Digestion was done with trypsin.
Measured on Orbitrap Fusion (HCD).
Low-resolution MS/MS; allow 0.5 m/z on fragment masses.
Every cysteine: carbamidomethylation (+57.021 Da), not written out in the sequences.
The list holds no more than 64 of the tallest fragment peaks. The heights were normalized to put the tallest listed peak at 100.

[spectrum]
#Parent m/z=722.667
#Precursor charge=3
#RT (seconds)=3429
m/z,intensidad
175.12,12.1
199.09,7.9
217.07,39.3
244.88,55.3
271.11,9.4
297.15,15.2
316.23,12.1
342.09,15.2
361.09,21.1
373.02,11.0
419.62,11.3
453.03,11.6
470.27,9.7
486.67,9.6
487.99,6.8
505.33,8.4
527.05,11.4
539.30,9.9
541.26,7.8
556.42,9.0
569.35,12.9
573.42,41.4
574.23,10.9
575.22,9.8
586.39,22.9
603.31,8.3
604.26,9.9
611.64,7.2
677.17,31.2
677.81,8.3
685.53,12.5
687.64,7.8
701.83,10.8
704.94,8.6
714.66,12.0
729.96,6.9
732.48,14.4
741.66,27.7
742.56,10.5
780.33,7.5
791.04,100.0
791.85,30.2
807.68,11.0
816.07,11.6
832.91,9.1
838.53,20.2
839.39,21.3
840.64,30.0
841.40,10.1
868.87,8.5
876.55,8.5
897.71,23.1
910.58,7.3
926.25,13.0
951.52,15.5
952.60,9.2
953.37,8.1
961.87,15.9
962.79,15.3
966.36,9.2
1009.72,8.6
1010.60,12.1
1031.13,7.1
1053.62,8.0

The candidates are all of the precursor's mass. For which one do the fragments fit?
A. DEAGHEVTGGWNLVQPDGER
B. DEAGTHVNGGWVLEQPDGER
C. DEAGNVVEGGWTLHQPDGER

C; DEAGNVVEGGWTLHQPDGER. The b and y ion matches total 12 for A, 10 for B and 19 for C.

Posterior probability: 99%
Annotated peaks:
y1 175.12
y5 573.42
y7 838.53
y8 951.52
y9^2 527.05
y12^2 677.17
y13^2 741.66
y14^2 791.04
y15^2 840.64
y16^2 897.71
y17^2 926.25
y18^2 961.87
b3 316.23
b6 586.39
b7 685.53
y5-17 556.42
b5-17 470.27
b6-17 569.35
b10-18 910.58
a2 217.07
y5 13C 574.23
y8 13C 952.60